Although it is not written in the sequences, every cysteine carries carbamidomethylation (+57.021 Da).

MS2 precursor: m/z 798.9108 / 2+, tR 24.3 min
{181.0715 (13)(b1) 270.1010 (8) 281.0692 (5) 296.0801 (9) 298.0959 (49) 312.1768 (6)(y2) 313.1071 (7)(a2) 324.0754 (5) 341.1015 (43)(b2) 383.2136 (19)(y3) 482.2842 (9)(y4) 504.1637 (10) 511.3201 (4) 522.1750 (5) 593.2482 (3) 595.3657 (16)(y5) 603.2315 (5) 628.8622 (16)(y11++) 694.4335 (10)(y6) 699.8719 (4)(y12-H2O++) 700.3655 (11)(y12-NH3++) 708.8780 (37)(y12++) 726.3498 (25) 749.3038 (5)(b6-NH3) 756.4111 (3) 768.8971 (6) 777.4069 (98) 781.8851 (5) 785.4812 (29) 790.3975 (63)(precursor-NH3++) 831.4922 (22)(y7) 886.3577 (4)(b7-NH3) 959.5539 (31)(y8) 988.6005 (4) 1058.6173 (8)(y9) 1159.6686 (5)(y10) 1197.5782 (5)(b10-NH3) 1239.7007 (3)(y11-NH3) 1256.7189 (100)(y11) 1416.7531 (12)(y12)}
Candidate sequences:
  [Carbamyl]-HCPTVQHVLVAHR 0.99
Mods: carbamylation on the N-terminus
Formula: C68H109N25O18S
Precursor error: -2.0 ppm
Cleavages seen: 11 of 12
From protein: Acetyl-coenzyme A synthetase 2-like, mitochondrial (ACSS1, Q9NUB1)
Location: 241-253
Residues whose order the peaks leave open: H12-R13

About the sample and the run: The sample comes from Homo sapiens. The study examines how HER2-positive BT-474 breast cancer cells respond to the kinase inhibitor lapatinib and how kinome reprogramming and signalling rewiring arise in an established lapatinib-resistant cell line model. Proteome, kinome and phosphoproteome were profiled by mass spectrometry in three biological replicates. The sample: strain: BT-474; material: cultured breast cancer cells; extract: full proteome, hydrophilic strong anion exchange fractionation; fraction: 1. The peptides come from proteins digested with trypsin. Which fragmentation method? HCD.